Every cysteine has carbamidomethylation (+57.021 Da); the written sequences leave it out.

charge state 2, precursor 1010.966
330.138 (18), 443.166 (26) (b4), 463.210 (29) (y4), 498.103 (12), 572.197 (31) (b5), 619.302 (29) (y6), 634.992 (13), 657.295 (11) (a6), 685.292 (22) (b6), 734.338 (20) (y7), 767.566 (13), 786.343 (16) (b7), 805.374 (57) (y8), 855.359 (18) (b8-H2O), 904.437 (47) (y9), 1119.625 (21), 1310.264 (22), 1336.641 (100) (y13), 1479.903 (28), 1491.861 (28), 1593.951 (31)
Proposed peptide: [Gln->pyro-Glu]-QMAEEITSMLVADGVSNDK
Estimated probability: 0.99
Calculated monoisotopic mass: 2019.9129 Da
Share of listed intensity explained: 69%
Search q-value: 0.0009
Organism: Arabidopsis thaliana
Observed mass: 2019.917 Da

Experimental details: The sample material stems from Arabidopsis thaliana. Sample details: strain: Col-0; time: 2.5 weeks growth; medium: soil, 16 hour photoperiod. Enzymatic digestion was performed using trypsin. The spectra were recorded on Q Exactive.